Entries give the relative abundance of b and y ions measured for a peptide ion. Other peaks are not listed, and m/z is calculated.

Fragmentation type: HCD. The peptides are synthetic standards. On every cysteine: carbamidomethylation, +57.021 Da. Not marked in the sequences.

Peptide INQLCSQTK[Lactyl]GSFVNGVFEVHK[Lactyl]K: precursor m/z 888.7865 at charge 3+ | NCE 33
147.1128 113 y1
228.1343 570 b2
347.2289 405 y2
356.1928 977 b3
430.2372 69 y6(2+)
469.2769 175 b4
484.2878 751 y3
565.3036 84 y9(2+)
583.3562 352 y4
712.3988 267 y5
760.3988 79 y13(2+)
853.9120 48 b15(2+)
859.4672 885 y6
860.4568 351 y14(2+)
910.9807 79 y15(2+)
958.5356 125 y7
1015.5571 502 y8
1018.5260 119 y17(2+)
1129.6000 999 y9
1228.6685 491 y10
1375.7368 237 y11
1462.7689 111 y12
1519.7904 497 y13
1719.9065 103 y14

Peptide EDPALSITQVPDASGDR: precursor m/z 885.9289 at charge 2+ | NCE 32
175.1190 842 y1
245.0768 104 b2
347.1674 102 y3
413.1667 396 b4
434.1994 31 y4
505.2365 352 y5
526.2507 205 b5
613.2828 378 b6
620.2634 73 y6
717.3162 999 y7
726.3668 157 b7
816.3846 210 y8
944.4432 53 y9
955.4731 179 b9
1045.4908 759 y10
1054.5415 127 b10
1151.5942 42 b11
1158.5750 249 y11
1245.6069 697 y12
1358.6910 125 y13
1429.7281 23 y14

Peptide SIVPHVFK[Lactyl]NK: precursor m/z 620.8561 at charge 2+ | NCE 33
147.1128 189 y1
201.1234 998 b2
261.1557 116 y2
300.1918 97 b3
422.7374 418 y6(2+)
461.2718 119 y3
471.2638 888 y7(2+)
520.7980 79 y8(2+)
534.3035 35 b5
608.3402 363 y4
707.4086 370 y5
780.4403 49 b7
844.4676 260 y6
941.5203 999 y7
1040.5887 64 y8

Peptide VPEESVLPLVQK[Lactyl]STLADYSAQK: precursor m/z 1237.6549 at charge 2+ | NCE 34
147.1128 272 y1
197.1284 440 b2
275.1714 162 y2
326.1711 272 b3
346.2085 220 y3
433.2405 355 y4
455.2137 327 b4
542.2457 995 b5
596.3038 685 y5
641.3141 456 b6
642.3275 264 y11(2+)
711.3308 259 y6
754.3981 384 b7
782.3679 522 y7
895.4520 314 y8
996.4996 242 y9
1083.5317 466 y10
1139.5942 218 y20(2+)
1188.1206 277 y21(2+)
1283.6478 396 y11
1411.7063 373 y12
1510.7748 159 y13
1720.9116 999 y15

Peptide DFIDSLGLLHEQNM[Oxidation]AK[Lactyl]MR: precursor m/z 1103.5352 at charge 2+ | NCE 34
175.1190 900 y1
263.1026 999 b2
376.1867 394 b3
578.2457 358 b5
748.3512 466 b7
1095.4922 314 y8
1232.5510 380 y9

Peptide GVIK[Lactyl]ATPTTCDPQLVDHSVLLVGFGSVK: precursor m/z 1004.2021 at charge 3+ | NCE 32
147.1128 137 y1
157.0972 448 b2
246.1812 29 y2
270.1812 305 b3
333.2133 40 y3
390.2347 150 y4
470.2973 815 b4
537.3031 132 y5
541.3344 664 b5
553.3344 110 y11(2+)
594.3246 999 y6
608.7975 12 b11(2+)
621.8639 24 y12(2+)
642.3821 507 b6
679.3774 7 y13(2+)
693.3930 172 y7
785.4536 18 y15(2+)
806.4771 173 y8
840.4825 14 b8
849.4828 61 y16(2+)
898.0093 743 y17(2+)
919.5612 205 y9
955.5227 60 y18(2+)
996.9884 7 b18(2+)
1018.6295 140 y10
1046.5226 69 b19(2+)
1105.6616 182 y11
1159.6067 18 b21(2+)
1185.1121 63 y22(2+)
1242.7205 258 y12
1271.1545 27 y24(2+)
1357.7474 261 y13
1371.2125 20 y25(2+)
1456.8158 56 y14
1569.8999 32 y15
1795.0112 261 y17

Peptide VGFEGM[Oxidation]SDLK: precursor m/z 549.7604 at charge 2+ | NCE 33
147.1128 303 y1
157.0972 317 b2
260.1969 428 y2
304.1656 119 b3
375.2238 56 y3
462.2558 95 y4
471.7155 158 y8(2+)
609.2913 69 y5
666.3127 999 y6
795.3553 894 y7
942.4237 245 y8
999.4452 984 y9

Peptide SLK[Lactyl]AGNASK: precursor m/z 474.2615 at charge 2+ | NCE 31
147.1128 92 y1
201.1234 341 b2
234.1448 158 y2
305.1819 70 y3
322.1741 1 b6(2+)
357.6927 3 b7(2+)
374.2034 462 y7(2+)
401.2395 290 b3
419.2249 44 y4
430.7455 111 y8(2+)
472.2766 20 b4
476.2463 425 y5
547.2834 999 y6
643.3409 8 b6
714.3781 16 b7
747.3995 924 y7
801.4101 1 b8
860.4836 5 y8

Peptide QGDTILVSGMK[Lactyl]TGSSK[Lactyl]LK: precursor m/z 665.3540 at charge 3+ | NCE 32
147.1128 555 y1
186.0873 49 b2
260.1969 118 y2
301.1143 76 b3
396.7267 30 y7(2+)
402.1619 67 b4
460.3130 116 y3
496.7848 97 y8(2+)
515.2460 224 b5
547.3450 95 y4
562.3050 37 y9(2+)
628.3301 425 b6
634.3770 238 y5
652.3317 62 b12(2+)
691.3985 835 y6
727.3985 85 b7
792.4462 999 y7
847.4739 10 y15(2+)
867.9326 6 b16(2+)
871.4520 74 b9
924.4746 31 b17(2+)
933.4980 6 y17(2+)
992.5623 439 y8
1002.4924 73 b10
1123.6028 48 y9
1180.6241 74 y10
1202.6085 4 b11
1267.6562 87 y11
1366.7246 3 y12